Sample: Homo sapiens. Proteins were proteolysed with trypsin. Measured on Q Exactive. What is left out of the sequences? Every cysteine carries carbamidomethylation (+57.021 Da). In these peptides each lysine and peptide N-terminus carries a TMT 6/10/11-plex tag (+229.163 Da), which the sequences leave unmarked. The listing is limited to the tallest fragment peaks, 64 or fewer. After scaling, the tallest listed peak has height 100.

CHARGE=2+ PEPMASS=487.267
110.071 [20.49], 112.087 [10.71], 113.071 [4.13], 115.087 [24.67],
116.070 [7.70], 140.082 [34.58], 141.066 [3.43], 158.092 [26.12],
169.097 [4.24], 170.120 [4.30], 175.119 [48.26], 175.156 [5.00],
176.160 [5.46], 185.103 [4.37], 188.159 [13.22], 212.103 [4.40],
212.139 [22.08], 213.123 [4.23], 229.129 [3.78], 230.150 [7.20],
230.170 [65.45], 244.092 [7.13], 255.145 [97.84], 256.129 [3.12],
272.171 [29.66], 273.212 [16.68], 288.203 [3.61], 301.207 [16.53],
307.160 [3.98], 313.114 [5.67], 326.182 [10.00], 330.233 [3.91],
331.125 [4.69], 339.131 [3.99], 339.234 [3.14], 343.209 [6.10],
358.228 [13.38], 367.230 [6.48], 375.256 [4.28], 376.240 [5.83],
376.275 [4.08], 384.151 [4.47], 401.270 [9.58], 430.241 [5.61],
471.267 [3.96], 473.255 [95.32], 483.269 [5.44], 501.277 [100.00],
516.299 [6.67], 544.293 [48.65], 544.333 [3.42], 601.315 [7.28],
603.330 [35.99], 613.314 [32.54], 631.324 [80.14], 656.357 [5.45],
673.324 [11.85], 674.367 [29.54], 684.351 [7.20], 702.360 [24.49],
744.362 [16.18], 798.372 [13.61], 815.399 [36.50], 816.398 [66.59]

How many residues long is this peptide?
A total of 8 residues.

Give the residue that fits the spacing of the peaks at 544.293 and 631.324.
The match is serine (S): gap 87.031, residue mass 87.032.

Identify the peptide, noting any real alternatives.
AGDASAPR (confidence 99%)

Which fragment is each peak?
immonium R-NH3 (112.087), y1-NH3 (158.092), internal-AP (169.097), y1 (175.119), tag ion (230.170), internal-GDA (244.092), y2-NH3 (255.145), internal-SAP (256.129), y2 (272.171), a1 (273.212), b1 (301.207), y3-NH3 (326.182), a2 (330.233), internal-GDAS (331.125), y3 (343.209), b2 (358.228), y4 (430.241), b3 (473.255), y5-H2O (483.269), y5 (501.277), a4 (516.299), b4 (544.293), a5 (603.330), b5-H2O (613.314), b5 (631.324), y7 (673.324), a6 (674.367), b6-H2O (684.351), b6 (702.360)